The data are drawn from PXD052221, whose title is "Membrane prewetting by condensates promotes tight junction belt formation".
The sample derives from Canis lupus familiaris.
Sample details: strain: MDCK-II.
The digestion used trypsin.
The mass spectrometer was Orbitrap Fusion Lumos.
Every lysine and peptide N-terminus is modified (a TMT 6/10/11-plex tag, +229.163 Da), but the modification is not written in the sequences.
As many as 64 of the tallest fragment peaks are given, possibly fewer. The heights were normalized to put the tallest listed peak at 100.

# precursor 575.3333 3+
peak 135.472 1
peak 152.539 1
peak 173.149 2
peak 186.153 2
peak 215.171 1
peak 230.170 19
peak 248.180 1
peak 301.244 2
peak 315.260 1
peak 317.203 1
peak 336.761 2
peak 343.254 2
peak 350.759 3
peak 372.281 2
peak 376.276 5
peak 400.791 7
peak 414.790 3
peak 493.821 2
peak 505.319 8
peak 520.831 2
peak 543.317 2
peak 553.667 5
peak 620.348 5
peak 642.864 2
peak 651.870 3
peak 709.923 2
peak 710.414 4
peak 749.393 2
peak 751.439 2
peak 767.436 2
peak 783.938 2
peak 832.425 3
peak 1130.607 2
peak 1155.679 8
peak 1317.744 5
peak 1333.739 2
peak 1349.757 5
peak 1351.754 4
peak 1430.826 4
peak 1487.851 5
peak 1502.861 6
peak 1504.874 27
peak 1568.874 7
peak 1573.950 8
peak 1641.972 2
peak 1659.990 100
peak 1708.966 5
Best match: LKQM(ox)EDEK (confidence 90%)
Elemental formula: C66[13C]12H133N14[15N]3O23S
Bond coverage: 7 of 7
Protein's organism: Canis lupus
Neutral mass: 1722.978 Da
Residues the ladder does not order: none
Interpreted peaks:
- tag ion, 230.170
- a1, 315.260
- b1, 343.254
- b2^2+, 350.759
- y1, 376.276
- b3^2+, 414.790
- y2, 505.319
- y3, 620.348
- y4, 749.393
- y5-CH4SO, 832.425
- b6-CH4SO, 1155.679
- y7-CH4SO, 1317.744